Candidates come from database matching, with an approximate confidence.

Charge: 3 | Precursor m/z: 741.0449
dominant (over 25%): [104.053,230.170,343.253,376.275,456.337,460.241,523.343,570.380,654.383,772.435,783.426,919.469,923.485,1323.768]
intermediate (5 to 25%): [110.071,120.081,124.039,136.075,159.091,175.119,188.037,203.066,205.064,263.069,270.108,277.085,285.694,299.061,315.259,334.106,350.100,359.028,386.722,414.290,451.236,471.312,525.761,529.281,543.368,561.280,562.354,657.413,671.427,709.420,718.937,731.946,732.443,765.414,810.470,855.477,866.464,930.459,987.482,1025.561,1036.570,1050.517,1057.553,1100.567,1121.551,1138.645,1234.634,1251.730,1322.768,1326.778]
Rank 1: (tmt)-IAGVSDM(ox)MALGM(ox)EMFK(tmt), secure, 99%
Chemical formula: C90[13C]8H163N19[15N]2O28S4; Theoretical neutral mass: 2220.1068 Da; Matched intensity: 65%; Cleavages seen: 15 of 15; Source protein: inorganic diphosphatase (DQK91_20870, A0A6M4XCM7)
Labelled peaks:
immonium M	104.05
immonium F	120.08
int SD	203.07
int GM(ox)	205.06
cleaved tag	230.17
int DM(ox)	263.07
int M(ox)E	277.09
a_1	315.26
int GM(ox)E	334.11
b_1	343.25
int SDM(ox)	350.10
y_1	376.28
b_2	414.29
b_3	471.31
y_2	523.34
b_4	570.38
y_3	654.38
b_5	657.41
y_4-H2O	765.41
b_6	772.44
y_4	783.43
b_7-CH4SO	855.48
y_5-CH4SO	866.46
b_7	919.47
y_6-CH4SO	923.49
y_5	930.46
y_6	987.48
y_7-CH4SO	1036.57
b_8	1050.52
b_9-CH4SO	1057.55
y_7	1100.57
b_9	1121.55
b_10	1234.63
Apparently also in the isolation window: (tmt)-LLSQTFWK(tmt) [z=2] - b_2 456.34, b_3 543.37, y_2 562.35, b_4 671.43, y_3 709.42, y_4 810.47, y_6 1025.56, y_7 1138.65

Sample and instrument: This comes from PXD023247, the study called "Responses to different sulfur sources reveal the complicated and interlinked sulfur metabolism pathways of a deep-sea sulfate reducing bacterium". The biological material was derived from Oceanidesulfovibrio marinus. Experimental condition: run type: fraction series; strain: CS1; material: cells. The protease here was trypsin. Data were collected with HCD fragmentation on Q Exactive Plus.